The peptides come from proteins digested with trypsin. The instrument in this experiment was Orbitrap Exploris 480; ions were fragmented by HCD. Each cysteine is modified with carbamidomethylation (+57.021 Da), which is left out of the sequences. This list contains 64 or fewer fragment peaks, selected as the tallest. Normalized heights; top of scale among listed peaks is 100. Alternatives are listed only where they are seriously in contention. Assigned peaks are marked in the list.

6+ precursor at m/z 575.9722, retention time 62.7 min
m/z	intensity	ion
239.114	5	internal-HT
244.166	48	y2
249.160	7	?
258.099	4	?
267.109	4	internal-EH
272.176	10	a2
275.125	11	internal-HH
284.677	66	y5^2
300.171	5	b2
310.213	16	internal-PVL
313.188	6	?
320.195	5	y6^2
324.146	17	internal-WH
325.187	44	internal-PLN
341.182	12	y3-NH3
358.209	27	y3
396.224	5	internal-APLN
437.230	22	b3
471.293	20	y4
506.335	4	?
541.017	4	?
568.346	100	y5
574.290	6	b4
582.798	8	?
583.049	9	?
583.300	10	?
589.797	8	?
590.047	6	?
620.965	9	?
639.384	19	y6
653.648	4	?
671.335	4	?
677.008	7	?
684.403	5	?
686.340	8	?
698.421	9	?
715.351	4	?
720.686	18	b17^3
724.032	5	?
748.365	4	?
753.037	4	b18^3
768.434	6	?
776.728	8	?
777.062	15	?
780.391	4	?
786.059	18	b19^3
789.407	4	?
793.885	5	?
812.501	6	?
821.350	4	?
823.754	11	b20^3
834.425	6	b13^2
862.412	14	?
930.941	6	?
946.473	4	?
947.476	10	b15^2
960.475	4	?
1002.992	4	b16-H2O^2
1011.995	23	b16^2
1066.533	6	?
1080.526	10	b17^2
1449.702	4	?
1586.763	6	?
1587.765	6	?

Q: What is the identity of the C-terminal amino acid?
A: K, lysine.

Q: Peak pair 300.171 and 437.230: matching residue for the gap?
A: The gap amounts to 137.059; the matching residue is histidine (H) at residue mass 137.059.

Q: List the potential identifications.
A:
* IWHHTFYNELRVAPEEHPVLLTEAPLNPK, probability 99%

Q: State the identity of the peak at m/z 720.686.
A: That peak, m/z 720.686, is b17^3: the first 17 residues (IWHHTFYNELRVAPEEH), charge 3+.

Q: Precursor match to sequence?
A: The mass error is +0.3 ppm, as the calculated m/z is 575.9720.

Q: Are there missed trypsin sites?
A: Count: 1. Location: after R11.

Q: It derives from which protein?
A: Beta actin (A4D0I0), residues 85 to 113.